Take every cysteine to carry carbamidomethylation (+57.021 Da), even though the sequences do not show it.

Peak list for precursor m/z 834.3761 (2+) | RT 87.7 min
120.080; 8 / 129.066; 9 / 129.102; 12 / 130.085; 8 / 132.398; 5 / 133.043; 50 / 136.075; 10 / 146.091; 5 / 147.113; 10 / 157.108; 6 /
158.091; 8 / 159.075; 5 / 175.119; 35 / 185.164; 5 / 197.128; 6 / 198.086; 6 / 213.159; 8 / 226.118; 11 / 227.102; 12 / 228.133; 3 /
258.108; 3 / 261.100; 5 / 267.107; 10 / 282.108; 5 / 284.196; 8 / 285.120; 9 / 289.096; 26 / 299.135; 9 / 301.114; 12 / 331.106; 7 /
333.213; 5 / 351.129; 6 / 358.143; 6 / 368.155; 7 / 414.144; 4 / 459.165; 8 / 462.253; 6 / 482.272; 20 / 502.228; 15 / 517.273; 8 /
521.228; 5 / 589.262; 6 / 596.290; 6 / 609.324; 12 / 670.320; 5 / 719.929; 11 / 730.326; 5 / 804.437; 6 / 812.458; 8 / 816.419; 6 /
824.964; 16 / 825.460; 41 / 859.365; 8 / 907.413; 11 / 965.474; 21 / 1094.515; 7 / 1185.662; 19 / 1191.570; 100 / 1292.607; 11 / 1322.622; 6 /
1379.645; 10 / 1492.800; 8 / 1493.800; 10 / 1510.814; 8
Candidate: GACSTPEMPQFESVK
P(correct): 99%
Modified residues: only the fixed ones
Molecular formula: C70H110N18O25S2
Mass error: +2.7 ppm
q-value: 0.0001
Protein: Band 4.1-like protein 1 (Epb41l1, Q9Z2H5)
Residues: 681-695
Order not fixed by the main ion series: G1-A2, M8-Q10, S13-V14
Fragment ions:
- Imm-F, 120.080
- b2, 129.066
- y1-H2O, 129.102
- y1-NH3, 130.085
- Imm-C(cam), 133.043
- y1, 147.113
- a3, 261.100
- b3, 289.096
- y3, 333.213
- internal PEM, 358.143
- b5-H2O, 459.165
- y4, 462.253
- internal PQFE, 502.228
- internal PQFES, 589.262
- y10²⁺, 596.290
- y5, 609.324
- internal PEMPQF, 730.326
- y7-H2O, 816.419
- y8, 965.474
- y9, 1094.515
- y10, 1191.570
- y11, 1292.607
- y12, 1379.645

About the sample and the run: Source organism: Mus musculus. Conditions of this sample: genotype: wild type. Digestion enzyme: trypsin. The fragmentation method was HCD, and the measurements were made on Q Exactive Plus.